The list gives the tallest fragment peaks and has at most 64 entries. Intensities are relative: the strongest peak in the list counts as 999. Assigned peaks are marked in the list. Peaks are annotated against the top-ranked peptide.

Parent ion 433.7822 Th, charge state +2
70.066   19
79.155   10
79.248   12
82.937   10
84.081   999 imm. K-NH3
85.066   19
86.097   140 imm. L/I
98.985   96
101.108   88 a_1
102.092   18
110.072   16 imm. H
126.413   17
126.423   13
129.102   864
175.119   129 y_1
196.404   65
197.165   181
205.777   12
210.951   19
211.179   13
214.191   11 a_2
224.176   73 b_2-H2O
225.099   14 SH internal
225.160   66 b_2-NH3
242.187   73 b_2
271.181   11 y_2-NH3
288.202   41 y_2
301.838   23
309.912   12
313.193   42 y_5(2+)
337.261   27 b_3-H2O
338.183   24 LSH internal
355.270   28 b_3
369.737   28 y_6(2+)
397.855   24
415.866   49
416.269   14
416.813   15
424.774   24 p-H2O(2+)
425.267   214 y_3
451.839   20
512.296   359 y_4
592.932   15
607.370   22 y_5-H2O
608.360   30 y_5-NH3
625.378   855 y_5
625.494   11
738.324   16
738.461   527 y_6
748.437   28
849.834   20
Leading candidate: KLLSHIR
ID confidence: confident
Theoretical neutral mass: 865.5498 Da
Bond coverage: 6 of 6
From protein: Trafficking protein particle complex subunit (SMACR_00468, A0A8S9A5D6)
Observed mass: 865.550 Da
Residues the ladder does not order: none

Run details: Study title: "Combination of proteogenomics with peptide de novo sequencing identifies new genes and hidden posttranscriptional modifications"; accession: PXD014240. The sample was taken from Sordaria macrospora. Enzyme: trypsin.